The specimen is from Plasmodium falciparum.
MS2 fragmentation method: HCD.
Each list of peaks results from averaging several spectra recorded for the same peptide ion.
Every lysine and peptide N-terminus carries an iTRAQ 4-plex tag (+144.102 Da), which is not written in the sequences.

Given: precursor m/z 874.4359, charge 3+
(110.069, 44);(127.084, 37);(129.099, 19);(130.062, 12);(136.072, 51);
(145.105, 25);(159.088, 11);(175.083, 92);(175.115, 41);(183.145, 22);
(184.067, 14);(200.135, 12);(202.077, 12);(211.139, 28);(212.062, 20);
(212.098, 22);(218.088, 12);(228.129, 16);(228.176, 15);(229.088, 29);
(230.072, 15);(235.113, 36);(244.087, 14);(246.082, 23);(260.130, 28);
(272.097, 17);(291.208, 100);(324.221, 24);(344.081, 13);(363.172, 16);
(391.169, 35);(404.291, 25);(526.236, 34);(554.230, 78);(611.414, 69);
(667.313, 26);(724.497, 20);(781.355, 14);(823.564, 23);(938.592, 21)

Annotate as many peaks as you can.
* 175.115 = y1
* 611.414 = y5
* 724.497 = y6
* 823.564 = y7
* 938.592 = y8
* 260.130 = b1
* 391.169 = b2
* 554.230 = b3
* 667.313 = b4
* 781.355 = b5
* 363.172 = a2
* 526.236 = a3
* 324.221 = int(IPL)
* 136.072 = immonium Y
* 145.105 = whole tag

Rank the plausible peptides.
DMYINNNNNSNNMDVIPLLIR (prob. 0.99)

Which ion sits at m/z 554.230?
m/z 554.230 = b3; the first 3 residues (DMY), charge 1+.

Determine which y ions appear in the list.
y1, y5, y6, y7 and y8.

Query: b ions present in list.
b1, b2, b3, b4 and b5.